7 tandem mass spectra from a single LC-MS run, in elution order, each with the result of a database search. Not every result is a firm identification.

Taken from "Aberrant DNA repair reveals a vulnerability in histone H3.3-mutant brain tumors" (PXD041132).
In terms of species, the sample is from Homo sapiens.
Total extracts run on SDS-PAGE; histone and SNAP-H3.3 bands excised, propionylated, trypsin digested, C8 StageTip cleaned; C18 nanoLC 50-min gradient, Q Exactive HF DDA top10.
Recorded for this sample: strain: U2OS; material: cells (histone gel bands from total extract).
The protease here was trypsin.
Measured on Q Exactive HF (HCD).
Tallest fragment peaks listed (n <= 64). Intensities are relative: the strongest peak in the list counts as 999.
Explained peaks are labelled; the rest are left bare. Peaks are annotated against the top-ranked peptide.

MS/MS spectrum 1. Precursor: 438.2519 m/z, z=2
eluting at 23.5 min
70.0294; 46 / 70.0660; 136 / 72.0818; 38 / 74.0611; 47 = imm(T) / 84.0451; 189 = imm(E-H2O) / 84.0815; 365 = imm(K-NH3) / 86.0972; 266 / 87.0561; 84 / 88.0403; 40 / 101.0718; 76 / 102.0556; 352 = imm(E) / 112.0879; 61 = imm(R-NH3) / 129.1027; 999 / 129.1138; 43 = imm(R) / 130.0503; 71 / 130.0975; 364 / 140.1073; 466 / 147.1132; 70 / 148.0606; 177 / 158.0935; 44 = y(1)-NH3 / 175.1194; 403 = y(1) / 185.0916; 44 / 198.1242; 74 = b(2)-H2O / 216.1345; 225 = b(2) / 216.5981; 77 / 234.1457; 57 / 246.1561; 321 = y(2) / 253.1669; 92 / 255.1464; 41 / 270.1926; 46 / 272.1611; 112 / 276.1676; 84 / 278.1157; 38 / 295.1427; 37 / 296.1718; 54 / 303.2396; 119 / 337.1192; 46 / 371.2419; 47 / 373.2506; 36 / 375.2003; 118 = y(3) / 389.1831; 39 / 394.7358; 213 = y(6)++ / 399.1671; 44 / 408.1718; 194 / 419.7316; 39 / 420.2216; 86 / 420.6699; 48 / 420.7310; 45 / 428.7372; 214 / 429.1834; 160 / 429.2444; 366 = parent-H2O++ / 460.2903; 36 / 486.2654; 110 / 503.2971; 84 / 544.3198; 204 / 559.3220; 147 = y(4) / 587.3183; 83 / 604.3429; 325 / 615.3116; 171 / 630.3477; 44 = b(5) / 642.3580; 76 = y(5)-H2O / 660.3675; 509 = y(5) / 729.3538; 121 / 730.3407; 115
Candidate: SKTK(prop)EAR - fairly high, 90%

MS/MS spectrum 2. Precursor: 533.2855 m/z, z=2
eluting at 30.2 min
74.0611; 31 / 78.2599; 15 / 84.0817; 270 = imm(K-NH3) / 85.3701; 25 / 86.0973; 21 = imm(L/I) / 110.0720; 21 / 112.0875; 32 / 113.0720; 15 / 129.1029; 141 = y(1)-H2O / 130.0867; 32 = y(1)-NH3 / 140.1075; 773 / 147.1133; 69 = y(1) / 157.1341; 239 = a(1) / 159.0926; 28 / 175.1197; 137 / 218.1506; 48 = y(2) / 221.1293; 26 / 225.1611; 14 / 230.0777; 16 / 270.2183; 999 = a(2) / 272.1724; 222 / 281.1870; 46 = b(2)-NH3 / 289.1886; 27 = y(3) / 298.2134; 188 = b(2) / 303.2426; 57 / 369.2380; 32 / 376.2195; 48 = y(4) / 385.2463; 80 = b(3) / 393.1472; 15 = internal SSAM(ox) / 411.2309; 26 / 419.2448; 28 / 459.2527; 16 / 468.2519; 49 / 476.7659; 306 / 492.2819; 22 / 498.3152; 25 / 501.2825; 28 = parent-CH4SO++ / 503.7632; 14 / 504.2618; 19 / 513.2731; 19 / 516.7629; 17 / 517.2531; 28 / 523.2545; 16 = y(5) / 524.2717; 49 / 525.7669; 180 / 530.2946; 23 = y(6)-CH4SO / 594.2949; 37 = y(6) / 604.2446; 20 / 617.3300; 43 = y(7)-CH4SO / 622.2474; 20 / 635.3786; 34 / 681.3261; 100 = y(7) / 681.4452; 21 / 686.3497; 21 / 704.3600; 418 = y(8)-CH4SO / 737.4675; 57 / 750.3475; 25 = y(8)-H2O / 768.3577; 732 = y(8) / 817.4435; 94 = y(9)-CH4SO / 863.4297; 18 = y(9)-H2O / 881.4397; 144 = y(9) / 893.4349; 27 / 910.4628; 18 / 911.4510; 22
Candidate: K(prop)LSSAM(ox)SAAK - fairly high, 90%

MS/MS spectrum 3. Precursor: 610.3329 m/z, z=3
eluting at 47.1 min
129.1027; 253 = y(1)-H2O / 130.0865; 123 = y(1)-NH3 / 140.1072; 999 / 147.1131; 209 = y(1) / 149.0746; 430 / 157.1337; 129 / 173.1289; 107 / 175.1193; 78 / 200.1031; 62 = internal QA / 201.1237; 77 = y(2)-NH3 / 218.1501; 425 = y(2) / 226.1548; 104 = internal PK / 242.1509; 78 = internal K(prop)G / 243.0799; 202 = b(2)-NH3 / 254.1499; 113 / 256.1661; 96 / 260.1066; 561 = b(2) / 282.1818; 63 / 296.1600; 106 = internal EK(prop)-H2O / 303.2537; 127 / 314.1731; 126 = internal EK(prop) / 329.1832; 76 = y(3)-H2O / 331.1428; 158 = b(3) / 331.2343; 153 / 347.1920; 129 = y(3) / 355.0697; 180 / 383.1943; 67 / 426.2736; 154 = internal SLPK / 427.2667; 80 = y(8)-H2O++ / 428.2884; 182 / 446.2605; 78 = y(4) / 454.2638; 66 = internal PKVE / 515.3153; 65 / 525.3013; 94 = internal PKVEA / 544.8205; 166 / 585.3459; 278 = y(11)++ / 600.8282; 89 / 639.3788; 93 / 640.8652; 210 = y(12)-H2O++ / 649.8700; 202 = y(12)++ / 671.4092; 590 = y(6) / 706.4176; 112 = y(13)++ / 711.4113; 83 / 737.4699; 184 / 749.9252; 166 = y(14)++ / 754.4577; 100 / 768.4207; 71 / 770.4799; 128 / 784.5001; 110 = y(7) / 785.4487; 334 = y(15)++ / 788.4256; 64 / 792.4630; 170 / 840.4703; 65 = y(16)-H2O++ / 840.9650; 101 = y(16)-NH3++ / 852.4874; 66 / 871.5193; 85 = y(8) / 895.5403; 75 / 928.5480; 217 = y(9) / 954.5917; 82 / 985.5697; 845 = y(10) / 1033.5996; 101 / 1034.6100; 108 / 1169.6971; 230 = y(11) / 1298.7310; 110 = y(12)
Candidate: MQASIEK(prop)GGSLPKVEAK - fairly high, 90%

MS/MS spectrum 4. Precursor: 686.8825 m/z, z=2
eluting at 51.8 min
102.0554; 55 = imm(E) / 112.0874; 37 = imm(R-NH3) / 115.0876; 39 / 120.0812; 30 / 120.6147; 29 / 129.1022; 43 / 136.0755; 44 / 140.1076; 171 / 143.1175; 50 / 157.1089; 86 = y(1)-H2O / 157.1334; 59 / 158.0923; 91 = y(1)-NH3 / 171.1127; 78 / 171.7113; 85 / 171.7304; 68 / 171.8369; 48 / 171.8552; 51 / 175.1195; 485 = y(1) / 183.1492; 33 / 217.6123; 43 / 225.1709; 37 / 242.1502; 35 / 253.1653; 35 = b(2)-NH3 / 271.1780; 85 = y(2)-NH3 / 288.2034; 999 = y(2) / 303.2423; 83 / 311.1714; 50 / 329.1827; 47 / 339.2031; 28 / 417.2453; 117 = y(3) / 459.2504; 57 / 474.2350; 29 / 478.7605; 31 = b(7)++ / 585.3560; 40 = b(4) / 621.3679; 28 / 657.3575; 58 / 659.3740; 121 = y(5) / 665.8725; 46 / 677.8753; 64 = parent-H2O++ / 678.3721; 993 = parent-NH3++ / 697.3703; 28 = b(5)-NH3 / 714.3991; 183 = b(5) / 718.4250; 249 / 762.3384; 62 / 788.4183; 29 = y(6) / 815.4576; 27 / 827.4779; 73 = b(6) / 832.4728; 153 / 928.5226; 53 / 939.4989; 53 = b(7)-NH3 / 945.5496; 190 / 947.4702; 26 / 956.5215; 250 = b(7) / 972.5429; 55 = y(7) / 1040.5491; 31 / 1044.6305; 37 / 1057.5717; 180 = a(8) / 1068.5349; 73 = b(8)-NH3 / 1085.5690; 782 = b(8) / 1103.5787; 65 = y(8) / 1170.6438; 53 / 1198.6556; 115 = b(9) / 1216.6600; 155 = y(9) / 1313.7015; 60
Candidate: RLMK(prop)ELEEIR - fairly high, 90%

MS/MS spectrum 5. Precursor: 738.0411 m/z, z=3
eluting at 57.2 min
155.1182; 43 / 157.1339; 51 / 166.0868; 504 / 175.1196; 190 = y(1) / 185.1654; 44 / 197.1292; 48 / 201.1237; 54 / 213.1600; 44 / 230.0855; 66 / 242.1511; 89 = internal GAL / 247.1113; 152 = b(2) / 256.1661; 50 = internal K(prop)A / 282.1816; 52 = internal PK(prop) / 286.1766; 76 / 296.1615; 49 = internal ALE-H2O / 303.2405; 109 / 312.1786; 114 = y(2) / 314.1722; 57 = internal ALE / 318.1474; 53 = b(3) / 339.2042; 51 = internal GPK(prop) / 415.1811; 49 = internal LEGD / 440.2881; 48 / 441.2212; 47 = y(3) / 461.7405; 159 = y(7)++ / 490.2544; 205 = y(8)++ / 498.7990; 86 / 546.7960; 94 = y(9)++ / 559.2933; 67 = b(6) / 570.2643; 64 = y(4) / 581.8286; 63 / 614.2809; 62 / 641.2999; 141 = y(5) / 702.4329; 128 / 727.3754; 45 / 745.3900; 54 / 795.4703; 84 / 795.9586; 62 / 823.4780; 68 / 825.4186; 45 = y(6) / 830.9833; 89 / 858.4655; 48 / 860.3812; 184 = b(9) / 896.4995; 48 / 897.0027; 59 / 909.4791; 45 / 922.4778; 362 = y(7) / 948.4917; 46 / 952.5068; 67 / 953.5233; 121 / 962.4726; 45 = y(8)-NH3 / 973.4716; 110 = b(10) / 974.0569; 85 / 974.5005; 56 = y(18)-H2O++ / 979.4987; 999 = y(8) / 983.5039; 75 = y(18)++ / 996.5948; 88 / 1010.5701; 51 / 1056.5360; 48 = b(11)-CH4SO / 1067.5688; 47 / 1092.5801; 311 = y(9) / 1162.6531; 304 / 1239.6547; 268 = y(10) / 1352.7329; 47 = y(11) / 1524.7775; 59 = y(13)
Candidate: VM(ox)AGALEGDIFIGPK(prop)AEEHR - low, 60%; or VM(ox)AGALEGDLFIGPK(prop)AEEHR - very low, 30%
These differ only by I and L, which have the same mass.

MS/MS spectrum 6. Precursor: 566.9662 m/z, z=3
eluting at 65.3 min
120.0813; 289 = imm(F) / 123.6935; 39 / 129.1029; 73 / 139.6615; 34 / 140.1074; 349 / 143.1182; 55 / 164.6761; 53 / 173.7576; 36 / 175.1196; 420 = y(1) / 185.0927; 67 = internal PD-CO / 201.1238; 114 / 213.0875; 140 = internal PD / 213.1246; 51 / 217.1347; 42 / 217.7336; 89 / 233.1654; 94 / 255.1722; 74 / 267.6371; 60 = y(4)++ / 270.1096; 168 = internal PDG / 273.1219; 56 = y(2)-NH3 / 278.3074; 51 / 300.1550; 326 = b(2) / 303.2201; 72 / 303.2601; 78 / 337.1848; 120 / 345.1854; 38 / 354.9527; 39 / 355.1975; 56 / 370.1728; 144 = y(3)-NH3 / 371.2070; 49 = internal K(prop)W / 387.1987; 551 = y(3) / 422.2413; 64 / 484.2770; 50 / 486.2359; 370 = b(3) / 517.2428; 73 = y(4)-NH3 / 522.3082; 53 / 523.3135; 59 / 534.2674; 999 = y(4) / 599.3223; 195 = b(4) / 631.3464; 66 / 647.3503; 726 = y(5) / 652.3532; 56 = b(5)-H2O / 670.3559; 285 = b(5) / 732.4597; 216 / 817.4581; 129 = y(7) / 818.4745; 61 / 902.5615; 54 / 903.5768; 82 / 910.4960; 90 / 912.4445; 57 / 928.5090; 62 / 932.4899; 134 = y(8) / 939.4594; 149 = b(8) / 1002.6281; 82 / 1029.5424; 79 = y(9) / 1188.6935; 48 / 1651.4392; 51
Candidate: DK(prop)WLAPDGLIFPDR - fairly high, 90%

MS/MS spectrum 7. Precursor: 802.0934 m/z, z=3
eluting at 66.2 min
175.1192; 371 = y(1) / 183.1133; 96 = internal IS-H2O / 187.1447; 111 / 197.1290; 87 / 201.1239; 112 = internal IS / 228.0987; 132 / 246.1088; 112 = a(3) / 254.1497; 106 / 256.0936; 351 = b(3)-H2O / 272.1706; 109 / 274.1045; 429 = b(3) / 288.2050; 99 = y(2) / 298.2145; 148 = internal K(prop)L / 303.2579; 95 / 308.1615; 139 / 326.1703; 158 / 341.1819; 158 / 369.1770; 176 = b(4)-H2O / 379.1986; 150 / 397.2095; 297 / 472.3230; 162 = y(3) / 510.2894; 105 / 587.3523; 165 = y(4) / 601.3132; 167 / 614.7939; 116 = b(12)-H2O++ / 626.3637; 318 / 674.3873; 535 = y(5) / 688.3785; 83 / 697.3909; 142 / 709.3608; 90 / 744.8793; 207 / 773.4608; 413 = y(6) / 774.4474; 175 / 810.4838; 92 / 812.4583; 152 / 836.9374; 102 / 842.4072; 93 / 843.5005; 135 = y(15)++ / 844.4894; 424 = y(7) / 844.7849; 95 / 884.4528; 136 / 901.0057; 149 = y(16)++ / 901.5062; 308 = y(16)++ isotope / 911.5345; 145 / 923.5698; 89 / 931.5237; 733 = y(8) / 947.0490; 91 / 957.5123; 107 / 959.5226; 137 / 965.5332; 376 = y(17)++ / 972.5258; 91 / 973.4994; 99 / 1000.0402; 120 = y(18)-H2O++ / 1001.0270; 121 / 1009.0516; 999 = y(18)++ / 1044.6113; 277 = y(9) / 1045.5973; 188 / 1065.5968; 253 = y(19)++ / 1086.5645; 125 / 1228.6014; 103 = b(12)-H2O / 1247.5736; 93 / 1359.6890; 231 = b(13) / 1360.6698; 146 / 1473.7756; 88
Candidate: DGTISEDTIRASLISAVSDK(prop)LR at M+1 - fairly high, 90%